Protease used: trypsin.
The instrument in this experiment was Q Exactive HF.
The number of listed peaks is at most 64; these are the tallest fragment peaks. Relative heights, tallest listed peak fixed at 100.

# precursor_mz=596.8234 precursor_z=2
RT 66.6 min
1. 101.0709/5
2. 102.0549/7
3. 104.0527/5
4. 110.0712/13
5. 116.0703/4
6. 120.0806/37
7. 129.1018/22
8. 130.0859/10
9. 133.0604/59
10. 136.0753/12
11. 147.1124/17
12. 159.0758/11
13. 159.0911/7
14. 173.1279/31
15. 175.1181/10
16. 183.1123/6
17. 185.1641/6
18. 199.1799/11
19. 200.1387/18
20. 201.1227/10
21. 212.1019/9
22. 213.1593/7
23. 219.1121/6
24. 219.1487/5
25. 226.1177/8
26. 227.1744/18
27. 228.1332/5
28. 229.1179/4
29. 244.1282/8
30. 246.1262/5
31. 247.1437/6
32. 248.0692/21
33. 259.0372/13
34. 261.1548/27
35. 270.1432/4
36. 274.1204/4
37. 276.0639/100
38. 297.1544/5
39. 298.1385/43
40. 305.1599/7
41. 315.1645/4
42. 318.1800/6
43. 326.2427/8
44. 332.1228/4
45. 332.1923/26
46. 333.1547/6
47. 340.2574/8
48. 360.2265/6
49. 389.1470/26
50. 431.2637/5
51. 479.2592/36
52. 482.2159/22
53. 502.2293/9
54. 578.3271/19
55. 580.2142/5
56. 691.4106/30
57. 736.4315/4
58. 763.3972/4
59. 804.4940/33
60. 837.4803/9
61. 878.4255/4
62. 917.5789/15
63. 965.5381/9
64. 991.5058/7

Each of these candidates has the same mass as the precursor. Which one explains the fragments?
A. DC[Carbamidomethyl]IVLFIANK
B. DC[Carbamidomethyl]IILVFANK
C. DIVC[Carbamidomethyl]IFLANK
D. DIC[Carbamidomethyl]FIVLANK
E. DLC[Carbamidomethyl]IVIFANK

The answer is B.

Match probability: 0.99
Annotated peaks: imm(F) (120.0806); y(1)-H2O (129.1018); y(1)-NH3 (130.0859); y(1) (147.1124); int(LV-CO) (185.1641); int(II-CO) (199.1799); int(LV) (213.1593); int(FA) (219.1121); int(VF-CO) (219.1487); int(II) (227.1744); y(2)-NH3 (244.1282); int(C[Carbamidomethyl]I-CO) (246.1262); int(VF) (247.1437); a(2) (248.0692); y(2) (261.1548); int(C[Carbamidomethyl]I) (274.1204); b(2) (276.0639); y(3)-NH3 (315.1645); int(VFA) (318.1800); int(ILV) (326.2427); y(3) (332.1923); int(FAN) (333.1547); int(IIL) (340.2574); int(LVF) (360.2265); b(3) (389.1470); int(LVFA) (431.2637); y(4) (479.2592); b(4) (502.2293); y(5) (578.3271); y(6) (691.4106); y(7) (804.4940); y(8) (917.5789)